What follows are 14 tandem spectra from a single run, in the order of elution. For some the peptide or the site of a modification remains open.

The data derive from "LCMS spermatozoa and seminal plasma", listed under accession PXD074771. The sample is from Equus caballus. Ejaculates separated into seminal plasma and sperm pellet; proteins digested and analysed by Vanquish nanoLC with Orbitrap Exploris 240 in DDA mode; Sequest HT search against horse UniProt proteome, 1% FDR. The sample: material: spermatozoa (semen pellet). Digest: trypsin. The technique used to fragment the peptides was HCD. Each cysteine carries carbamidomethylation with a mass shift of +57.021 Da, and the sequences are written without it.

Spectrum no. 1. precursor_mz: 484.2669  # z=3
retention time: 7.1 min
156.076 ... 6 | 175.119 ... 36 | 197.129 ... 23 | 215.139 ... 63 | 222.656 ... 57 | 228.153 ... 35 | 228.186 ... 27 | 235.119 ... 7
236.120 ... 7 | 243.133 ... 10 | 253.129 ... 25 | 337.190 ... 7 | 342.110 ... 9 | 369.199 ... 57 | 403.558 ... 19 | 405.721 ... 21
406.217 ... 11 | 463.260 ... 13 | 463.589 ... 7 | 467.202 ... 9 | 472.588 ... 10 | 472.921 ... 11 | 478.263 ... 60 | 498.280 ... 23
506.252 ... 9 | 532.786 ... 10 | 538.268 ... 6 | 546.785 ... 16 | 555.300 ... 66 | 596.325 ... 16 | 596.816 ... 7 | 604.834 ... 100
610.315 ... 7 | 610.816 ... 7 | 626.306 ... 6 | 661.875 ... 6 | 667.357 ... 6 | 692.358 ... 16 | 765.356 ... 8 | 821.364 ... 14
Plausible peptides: unidentified

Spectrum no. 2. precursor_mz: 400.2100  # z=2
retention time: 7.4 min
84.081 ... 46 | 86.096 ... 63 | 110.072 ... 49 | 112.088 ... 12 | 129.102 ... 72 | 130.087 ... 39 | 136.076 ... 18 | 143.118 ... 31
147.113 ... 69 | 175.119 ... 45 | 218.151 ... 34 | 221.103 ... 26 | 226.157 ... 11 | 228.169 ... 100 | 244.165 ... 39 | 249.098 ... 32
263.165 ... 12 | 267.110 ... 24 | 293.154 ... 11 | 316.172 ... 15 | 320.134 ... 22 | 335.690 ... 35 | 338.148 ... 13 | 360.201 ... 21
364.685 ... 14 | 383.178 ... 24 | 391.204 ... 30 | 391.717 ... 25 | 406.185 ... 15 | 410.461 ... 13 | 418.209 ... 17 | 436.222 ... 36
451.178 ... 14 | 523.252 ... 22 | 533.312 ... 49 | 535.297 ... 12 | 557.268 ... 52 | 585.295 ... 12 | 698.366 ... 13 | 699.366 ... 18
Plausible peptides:
* EHAMLAK, more likely than not, 80%
Identified fragments:
147.113	y_1
218.151	y_2
533.312	y_5
335.690	y_6²⁺
267.110	b_2
338.148	b_3
129.102	y_1-H2O
130.087	y_1-NH3
249.098	b_2-H2O
320.134	b_3-H2O
451.178	b_4-H2O
391.204	p-H2O²⁺
316.172	internal-AML
84.081	imm K-NH3
86.096	imm L/I
110.072	imm H

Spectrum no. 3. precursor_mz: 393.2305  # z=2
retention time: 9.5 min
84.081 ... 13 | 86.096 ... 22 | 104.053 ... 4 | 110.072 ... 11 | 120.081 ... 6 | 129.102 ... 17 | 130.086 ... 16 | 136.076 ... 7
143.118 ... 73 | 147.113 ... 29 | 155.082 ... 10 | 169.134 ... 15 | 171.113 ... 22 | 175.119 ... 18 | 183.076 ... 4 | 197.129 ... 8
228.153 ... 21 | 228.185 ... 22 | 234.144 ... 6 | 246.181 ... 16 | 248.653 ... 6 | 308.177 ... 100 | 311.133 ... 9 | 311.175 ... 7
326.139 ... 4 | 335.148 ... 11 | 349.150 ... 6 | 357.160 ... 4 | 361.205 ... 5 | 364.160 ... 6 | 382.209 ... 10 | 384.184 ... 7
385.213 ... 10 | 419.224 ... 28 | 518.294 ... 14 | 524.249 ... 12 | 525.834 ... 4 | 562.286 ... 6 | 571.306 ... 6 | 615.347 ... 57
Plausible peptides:
* AVPVNASK, highly likely, 85%
Mods: none; Molecular formula: C34H60N10O11; Bonds covered: 5 of 7
Identified fragments:
147.113	y_1
234.144	y_2
419.224	y_4
518.294	y_5
615.347	y_6
308.177	y_6²⁺
171.113	b_2
129.102	y_1-H2O
130.086	y_1-NH3
143.118	a_2
169.134	internal-VP-CO
197.129	internal-VP
382.209	internal-PVNA
84.081	imm K-NH3

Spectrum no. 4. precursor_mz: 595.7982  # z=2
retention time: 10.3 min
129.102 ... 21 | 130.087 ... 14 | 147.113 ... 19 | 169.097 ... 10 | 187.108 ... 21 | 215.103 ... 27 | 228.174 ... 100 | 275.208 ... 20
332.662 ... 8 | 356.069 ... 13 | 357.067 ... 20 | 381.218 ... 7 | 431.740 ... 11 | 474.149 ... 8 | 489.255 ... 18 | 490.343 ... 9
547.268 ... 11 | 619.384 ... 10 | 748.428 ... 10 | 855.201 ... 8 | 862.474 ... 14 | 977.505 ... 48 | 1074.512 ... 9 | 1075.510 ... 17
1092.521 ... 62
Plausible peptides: not identified

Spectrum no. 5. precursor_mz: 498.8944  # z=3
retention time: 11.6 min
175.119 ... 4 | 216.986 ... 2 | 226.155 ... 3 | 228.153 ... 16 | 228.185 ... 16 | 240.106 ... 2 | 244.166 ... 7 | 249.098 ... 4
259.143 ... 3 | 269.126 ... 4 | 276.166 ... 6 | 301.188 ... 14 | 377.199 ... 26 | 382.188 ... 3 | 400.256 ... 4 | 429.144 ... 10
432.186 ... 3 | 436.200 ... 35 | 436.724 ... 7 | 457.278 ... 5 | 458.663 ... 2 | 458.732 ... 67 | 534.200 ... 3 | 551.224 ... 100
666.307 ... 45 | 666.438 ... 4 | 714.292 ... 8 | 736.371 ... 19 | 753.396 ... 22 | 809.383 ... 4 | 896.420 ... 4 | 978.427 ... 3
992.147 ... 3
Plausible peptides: unidentified

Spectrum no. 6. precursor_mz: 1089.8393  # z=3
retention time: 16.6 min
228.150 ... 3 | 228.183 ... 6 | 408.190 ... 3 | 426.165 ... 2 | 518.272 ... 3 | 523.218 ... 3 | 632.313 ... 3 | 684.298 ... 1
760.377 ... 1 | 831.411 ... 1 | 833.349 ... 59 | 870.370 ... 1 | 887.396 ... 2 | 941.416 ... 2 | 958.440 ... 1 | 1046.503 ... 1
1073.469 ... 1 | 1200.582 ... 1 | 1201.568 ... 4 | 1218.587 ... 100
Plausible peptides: no peptide assigned

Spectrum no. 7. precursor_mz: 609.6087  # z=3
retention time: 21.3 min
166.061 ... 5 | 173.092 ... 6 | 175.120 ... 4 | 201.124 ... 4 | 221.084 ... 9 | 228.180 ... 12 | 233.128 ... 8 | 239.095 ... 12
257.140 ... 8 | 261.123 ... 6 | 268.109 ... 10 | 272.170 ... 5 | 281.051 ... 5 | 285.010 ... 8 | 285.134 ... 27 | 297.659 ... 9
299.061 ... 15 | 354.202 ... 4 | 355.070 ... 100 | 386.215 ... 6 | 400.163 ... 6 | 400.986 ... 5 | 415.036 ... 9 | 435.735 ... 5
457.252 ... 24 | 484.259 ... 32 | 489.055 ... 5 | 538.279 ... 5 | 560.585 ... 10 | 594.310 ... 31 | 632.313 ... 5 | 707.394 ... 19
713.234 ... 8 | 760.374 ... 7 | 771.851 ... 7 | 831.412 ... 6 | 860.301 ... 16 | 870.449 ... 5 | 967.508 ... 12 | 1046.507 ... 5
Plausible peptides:
* FHDSEEDPYLHANPR, almost certain, 99%
Mods: none; Molecular formula: C80H111N23O27; Bonds covered: 11 of 14
Identified fragments:
175.120	y_1
272.170	y_2
386.215	y_3
457.252	y_4
594.310	y_5
297.659	y_5²⁺
707.394	y_6
354.202	y_6²⁺
870.449	y_7
435.735	y_7²⁺
967.508	y_8
484.259	y_8²⁺
771.851	y_13²⁺
560.585	y_14³⁺
285.134	b_2
400.163	b_3
860.301	b_7
257.140	a_2
233.128	internal-PY-CO
261.123	internal-PY

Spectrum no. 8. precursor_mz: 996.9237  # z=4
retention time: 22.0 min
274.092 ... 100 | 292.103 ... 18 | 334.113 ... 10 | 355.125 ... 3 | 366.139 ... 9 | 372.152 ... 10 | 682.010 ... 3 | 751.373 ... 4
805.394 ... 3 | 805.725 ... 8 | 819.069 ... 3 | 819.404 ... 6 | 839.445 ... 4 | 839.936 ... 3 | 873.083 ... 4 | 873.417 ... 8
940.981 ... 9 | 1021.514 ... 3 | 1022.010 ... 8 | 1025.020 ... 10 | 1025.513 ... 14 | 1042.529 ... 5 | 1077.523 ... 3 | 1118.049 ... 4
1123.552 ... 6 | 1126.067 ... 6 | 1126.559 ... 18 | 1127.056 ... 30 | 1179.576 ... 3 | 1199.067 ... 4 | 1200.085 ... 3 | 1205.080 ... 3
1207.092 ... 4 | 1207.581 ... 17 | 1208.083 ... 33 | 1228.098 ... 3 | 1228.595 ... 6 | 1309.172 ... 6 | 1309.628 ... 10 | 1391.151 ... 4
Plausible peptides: unidentified

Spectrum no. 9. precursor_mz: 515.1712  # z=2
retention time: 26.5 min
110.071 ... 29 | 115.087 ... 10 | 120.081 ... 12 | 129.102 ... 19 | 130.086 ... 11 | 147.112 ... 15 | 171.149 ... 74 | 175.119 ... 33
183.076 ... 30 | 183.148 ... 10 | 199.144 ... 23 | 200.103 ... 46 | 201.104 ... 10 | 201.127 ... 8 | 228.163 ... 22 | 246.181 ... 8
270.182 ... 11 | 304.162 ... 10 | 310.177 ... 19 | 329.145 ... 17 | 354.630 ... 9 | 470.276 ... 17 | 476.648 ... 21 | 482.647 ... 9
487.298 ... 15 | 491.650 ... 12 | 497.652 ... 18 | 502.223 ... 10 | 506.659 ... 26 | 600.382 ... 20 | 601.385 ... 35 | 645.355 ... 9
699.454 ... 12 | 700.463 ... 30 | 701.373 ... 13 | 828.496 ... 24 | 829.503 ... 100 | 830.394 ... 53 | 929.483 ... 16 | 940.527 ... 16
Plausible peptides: not identified
Part of the spectrum fits: AQEVLQAIR/2 at m/z 514.30, with y_1 175.119, b_2 200.103, b_3 329.145, y_4 487.298, y_5 600.382, y_6 699.454, y_7 828.496

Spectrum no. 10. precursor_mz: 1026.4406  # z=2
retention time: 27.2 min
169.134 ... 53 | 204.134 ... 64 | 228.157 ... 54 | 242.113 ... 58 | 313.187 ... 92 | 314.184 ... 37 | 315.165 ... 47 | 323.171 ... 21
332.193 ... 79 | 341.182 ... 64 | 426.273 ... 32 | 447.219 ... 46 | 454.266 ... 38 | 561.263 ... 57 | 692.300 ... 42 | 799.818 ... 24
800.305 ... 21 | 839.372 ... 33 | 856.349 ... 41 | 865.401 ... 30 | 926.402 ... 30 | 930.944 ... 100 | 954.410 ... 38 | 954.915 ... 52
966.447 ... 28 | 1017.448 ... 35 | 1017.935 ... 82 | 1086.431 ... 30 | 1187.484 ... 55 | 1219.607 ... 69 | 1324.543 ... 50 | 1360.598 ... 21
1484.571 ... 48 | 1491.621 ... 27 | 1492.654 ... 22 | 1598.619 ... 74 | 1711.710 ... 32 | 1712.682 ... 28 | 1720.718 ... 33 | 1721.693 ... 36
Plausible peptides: none found

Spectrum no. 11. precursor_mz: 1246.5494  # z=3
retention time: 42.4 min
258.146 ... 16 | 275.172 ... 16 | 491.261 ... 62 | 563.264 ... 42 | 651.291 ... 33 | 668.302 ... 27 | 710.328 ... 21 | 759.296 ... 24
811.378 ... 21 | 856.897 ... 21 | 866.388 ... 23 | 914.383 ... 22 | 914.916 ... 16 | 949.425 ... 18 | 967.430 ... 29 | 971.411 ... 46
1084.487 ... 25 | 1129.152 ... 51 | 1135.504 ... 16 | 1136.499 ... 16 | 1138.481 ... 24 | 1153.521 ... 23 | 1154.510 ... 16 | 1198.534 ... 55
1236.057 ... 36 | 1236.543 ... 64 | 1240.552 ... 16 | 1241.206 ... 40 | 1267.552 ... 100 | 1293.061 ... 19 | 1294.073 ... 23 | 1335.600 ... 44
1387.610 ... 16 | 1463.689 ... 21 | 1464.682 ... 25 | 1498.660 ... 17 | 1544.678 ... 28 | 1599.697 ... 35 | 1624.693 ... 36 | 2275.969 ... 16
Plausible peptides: unknown

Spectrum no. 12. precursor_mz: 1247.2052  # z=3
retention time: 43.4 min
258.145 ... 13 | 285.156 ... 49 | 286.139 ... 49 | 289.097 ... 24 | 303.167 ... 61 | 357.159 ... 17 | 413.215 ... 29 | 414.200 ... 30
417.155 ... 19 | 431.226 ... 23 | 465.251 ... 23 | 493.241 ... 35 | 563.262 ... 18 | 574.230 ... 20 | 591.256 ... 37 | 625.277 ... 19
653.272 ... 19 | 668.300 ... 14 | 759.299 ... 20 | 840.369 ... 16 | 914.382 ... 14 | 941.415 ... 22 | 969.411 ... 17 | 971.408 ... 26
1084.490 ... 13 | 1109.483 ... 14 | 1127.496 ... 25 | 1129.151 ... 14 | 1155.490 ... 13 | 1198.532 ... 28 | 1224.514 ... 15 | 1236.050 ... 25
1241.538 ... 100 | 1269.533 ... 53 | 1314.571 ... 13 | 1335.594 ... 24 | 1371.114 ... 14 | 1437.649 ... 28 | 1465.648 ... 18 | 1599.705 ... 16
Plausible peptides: not identified

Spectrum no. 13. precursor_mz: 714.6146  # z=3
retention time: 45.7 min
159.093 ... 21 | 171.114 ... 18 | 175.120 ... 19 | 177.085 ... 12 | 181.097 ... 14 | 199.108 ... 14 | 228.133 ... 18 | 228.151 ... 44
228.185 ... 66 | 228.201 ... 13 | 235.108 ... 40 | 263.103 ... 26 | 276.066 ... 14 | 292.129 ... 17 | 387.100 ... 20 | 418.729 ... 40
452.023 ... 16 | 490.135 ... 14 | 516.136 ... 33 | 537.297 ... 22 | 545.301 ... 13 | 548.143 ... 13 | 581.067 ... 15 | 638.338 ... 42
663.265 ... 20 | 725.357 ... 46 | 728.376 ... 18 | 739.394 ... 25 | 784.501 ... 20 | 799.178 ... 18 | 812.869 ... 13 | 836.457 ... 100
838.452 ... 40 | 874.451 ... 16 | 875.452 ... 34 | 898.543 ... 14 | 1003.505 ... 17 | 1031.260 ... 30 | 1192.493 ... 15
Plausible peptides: not identified

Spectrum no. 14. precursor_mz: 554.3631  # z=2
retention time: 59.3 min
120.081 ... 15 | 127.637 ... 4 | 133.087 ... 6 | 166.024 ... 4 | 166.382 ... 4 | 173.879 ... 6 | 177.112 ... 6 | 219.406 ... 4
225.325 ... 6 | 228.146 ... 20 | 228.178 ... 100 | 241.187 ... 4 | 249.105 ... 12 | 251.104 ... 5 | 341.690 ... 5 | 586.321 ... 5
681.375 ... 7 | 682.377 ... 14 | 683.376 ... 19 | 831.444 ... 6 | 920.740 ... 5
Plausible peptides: no reliable match